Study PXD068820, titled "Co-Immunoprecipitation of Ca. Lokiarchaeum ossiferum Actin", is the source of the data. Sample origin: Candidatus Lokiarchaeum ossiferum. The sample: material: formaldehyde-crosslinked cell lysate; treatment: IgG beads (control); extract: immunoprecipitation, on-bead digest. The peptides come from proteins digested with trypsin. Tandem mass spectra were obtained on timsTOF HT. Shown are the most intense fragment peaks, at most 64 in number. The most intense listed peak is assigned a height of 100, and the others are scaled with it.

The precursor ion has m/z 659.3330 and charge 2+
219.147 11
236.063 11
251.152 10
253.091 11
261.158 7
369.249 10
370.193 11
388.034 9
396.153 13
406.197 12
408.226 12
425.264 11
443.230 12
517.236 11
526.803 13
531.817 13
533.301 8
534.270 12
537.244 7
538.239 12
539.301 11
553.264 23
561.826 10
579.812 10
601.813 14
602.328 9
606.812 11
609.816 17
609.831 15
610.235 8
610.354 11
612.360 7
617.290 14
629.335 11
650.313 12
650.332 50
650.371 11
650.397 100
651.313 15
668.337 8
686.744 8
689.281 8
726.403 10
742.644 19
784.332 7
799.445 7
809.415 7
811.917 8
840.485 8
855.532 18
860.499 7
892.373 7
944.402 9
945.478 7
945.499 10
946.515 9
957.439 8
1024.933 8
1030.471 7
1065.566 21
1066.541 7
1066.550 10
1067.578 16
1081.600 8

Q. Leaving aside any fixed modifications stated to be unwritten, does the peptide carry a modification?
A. The answer is no.

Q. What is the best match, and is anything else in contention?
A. DHPEIDVSHLR - very strong

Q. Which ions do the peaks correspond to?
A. 253.091 [b2], 425.264 [y3], 601.813 [y10²⁺], 650.332 [prec-H2O²⁺], 689.281 [b6-H2O], 726.403 [y6], 1030.471 [b9], 1065.566 [y9]

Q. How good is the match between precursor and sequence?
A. The theoretical value, m/z 659.3309, yields a relative error of +3.1 ppm.

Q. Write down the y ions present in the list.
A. y3, y6, y9 and y10.